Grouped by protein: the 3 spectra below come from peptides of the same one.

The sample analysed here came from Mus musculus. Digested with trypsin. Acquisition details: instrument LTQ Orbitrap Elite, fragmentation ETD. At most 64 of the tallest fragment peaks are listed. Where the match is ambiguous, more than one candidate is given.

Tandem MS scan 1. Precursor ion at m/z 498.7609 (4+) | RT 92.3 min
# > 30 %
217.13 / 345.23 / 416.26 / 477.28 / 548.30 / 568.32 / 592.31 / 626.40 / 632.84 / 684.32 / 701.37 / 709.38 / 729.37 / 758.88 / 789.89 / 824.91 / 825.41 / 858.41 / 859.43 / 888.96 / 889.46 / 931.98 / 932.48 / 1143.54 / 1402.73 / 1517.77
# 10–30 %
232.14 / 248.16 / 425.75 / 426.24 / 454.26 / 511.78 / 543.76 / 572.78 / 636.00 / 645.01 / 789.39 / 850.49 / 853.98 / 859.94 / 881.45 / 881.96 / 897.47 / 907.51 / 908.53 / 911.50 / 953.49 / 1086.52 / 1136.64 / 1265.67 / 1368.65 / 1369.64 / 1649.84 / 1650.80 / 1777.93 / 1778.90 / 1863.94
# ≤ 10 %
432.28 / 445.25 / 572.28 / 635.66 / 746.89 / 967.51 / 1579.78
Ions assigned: 248.16 y2 +TK; 432.28 y4 +AL; 232.14 z2 +TK; 345.23 z3 +L; 416.26 z4 +A; 626.40 z6 +LP; 850.49 z8 +SH; 425.75 z8++; 907.51 z9 +G; 454.26 z9++; 511.78 z10++ +D; 568.32 z11++ +I; 632.84 z12++ +E; 701.37 z13++ +H; 758.88 z14++ +D; 888.96 z16++ +FL; 635.66 z17+++ +Q; 217.13 c2 +AQ; 477.28 c4 +FL; 592.31 c5 +D; 729.37 c6 +H; 858.41 c7 +E; 1086.52 c9 +ID; 543.76 c9++; 1143.54 c10 +G; 572.28 c10++; 684.32 c12++ +SH; 789.39 c14++ +LP; 824.91 c15++ +A; 881.45 c16++ +L; 931.98 c17++ +T; 1136.64 z11+H; 1265.67 z12+H; 1402.73 z13+H; 1517.77 z14+H; 572.78 c10++ M+1; 636.00 z17+++ M+1; 789.89 c14++ M+1; 825.41 c15++ M+1; 881.96 c16++ M+1; 889.46 z16++ M+1; 932.48 c17++ M+1
Candidate peptides:
1) AQFLDHEIDGSHLPALTK (confident)

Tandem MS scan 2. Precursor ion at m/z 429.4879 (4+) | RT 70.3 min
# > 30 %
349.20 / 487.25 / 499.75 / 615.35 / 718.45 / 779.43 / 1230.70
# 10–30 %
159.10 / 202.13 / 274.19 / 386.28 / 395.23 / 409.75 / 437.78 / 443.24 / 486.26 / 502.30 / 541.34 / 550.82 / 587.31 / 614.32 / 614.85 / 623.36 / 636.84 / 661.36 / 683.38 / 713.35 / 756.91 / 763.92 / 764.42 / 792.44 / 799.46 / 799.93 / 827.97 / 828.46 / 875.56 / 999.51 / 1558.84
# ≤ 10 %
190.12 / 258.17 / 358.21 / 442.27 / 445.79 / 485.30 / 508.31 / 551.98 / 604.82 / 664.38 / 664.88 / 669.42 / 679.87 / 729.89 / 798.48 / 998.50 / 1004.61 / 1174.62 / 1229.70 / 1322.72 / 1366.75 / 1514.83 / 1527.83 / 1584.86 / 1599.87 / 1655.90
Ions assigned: 274.19 y2 +VR; 159.10 z1 +R; 258.17 z2 +V; 395.23 z3 +H; 508.31 z4 +L; 718.45 z6 +LP; 437.78 z7++ +R; 502.30 z8++ +E; 1229.70 z10 +EP; 615.35 z10++; 679.87 z11++ +E; 763.92 z13++ +AP; 190.12 c2 +TA; 358.21 c4 +AP; 487.25 c5 +E; 713.35 c7 +EP; 998.50 c9 +ER; 499.75 c9++; 604.82 c11++ +LP; 661.36 c12++ +L; 729.89 c13++ +H; 779.43 c14++ +V; 875.56 z7+H; 1004.61 z8+H; 1230.70 z10+H; 1527.83 z13+H; 764.42 z13++ M+1
Candidate peptides:
1) TAAPEEPERLPLHVR (confident)

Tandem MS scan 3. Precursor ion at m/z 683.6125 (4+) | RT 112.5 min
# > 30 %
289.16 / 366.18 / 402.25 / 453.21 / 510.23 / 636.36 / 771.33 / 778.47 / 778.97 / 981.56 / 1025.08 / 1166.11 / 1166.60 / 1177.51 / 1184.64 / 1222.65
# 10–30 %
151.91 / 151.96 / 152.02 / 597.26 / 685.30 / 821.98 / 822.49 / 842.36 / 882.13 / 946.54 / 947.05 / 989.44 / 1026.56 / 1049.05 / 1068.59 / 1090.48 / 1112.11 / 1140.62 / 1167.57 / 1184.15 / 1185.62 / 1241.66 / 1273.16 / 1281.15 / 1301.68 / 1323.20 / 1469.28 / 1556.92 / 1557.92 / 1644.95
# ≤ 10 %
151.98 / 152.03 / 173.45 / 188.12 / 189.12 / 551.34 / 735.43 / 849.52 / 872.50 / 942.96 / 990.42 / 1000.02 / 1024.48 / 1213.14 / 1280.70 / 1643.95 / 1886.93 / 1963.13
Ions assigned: 188.12 z2 +GK; 289.16 z3 +T; 402.25 z4 +L; 636.36 z6 +HP; 735.43 z7 +V; 551.34 z10++ +RPL; 778.47 z14++; 821.98 z15++ +S; 872.50 z16++ +T; 981.56 z18++ +AF; 1025.08 z19++ +S; 1068.59 z20++ +S; 1112.11 z21++ +S; 1140.62 z22++ +G; 1184.15 z23++ +S; 882.13 z26+++ +YGG; 366.18 c4; 453.21 c5 +S; 510.23 c6 +G; 597.26 c7 +S; 771.33 c9 +SS; 842.36 c10 +A; 989.44 c11 +F; 1090.48 c12 +T; 1177.51 c13 +S; 942.96 c19++; 1049.05 c21++ +LV; 1166.11 c23++ +HP; 1222.65 c24++ +L; 1273.16 c25++ +T; 1301.68 c26++ +G; 189.12 z2+H; 849.52 z8+H; 1556.92 z14+H; 778.97 z14++ M+1; 822.49 z15++ M+1; 1184.64 z23++ M+1; 1557.92 z14+H M+1
Candidate peptides:
1) AYGGSGSSSAFTSFLPPRPLVHPLTGK (confident)

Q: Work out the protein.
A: SH3 and multiple ankyrin repeat domains protein 1 (Shank1, D3YZU1).